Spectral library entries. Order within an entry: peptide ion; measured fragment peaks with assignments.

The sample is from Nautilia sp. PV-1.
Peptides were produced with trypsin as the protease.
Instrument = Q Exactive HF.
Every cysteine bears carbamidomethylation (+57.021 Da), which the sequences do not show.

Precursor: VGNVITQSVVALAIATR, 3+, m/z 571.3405
<pre>
143.118 = 350 (internal VA-CO)
157.133 = 1709 (internal AL-CO)
171.113 = 775 (internal VA)
175.119 = 1647 (y1)
185.127 = 1050 (internal AL)
214.134 = 522
214.148 = 2229
230.113 = 731 (internal TQ)
256.165 = 355 (internal ALA)
259.139 = 631 (y2-NH3)
271.139 = 1991 (b3)
276.166 = 1060 (y2)
299.134 = 798
325.185 = 693
330.176 = 352 (y3-NH3)
342.213 = 1603 (a4)
347.203 = 3867 (y3)
370.207 = 1802 (b4)
391.213 = 872
398.201 = 558
439.229 = 843
440.746 = 593
455.296 = 349 (a5)
460.286 = 6802 (y4)
483.293 = 1455 (b5)
499.285 = 877
531.323 = 10000 (y5)
538.295 = 1432
644.407 = 6011 (y6)
712.395 = 584 (b7)
715.443 = 7881 (y7)
764.396 = 544
781.419 = 1442 (b8-H2O)
799.429 = 1263 (b8)
814.512 = 6729 (y8)
880.485 = 1488 (b9-H2O)
898.495 = 1262 (b9)
997.562 = 616 (b10)
1000.611 = 991 (y10)
1068.601 = 844 (b11)
</pre>
Chance of being right: 99%

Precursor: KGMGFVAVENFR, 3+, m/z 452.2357
<pre>
110.071 = 723
120.081 = 5732 (immonium F)
129.102 = 1575
136.076 = 5913
143.117 = 734
147.113 = 1304
175.119 = 3564 (y1)
176.817 = 854
193.096 = 765
201.123 = 3604
207.112 = 731
216.158 = 3933
216.171 = 3254
216.182 = 2505
225.196 = 795
243.133 = 1307
283.142 = 880 (y4++)
305.159 = 1056 (y2-NH3)
365.162 = 1028
415.863 = 2705
416.860 = 963
432.257 = 843
436.229 = 3501 (y3)
521.252 = 6265 (b5)
565.272 = 10000 (y4)
620.319 = 4812 (b6)
664.341 = 4563 (y5)
675.352 = 927
691.359 = 3867 (b7)
696.412 = 1086
735.376 = 4954 (y6)
</pre>
Chance of being right: 99%